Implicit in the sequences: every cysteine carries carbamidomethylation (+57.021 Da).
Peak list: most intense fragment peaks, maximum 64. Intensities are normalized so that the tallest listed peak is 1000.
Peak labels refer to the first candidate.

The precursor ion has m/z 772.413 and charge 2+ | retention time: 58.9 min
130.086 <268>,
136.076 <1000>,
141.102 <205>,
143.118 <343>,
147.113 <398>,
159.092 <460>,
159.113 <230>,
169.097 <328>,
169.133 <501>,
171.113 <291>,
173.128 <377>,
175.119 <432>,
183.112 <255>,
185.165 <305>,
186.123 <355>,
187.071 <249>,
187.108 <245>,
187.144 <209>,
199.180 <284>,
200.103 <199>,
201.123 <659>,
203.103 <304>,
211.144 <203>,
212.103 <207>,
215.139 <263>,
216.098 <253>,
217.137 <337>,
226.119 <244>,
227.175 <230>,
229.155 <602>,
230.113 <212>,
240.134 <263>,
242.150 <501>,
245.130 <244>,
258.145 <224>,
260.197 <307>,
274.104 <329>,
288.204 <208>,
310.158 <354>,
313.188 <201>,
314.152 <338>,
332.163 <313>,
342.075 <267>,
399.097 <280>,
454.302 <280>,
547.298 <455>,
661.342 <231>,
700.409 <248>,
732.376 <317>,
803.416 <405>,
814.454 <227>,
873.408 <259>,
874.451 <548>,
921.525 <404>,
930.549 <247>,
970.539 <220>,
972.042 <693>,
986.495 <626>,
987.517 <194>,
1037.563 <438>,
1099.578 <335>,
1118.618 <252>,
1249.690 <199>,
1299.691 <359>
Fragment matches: 130.09 y1-NH3 | 136.08 Imm-Y | 147.11 y1 | 217.14 a2 | 245.13 b2 | 314.15 b3-H2O | 332.16 b3 | 454.30 internal LIIN | 873.41 y7 | 986.50 y8 | 1099.58 y9 | 1299.69 y11
Candidates, best first:
1. LMSLIINTFYSNK (very strong)
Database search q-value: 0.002
Source protein: Heat shock protein 83 (Hsp83, P02828)
Residues: 17-29
Peptide ends: one end was not made by the enzyme
Order taken from the database: L1-M2, N7-N12

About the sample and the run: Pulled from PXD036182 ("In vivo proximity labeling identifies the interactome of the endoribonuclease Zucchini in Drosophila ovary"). The sample was prepared from Drosophila melanogaster. Recorded for this sample: material: ovary; genotype: transgenic Zucchini-TurboID; treatment: bait: Zucchini-TurboID; extract: streptavidin-enriched biotinylated peptides. The sample was digested using trypsin. Instrument used: Orbitrap Eclipse. Fragmentation used: HCD.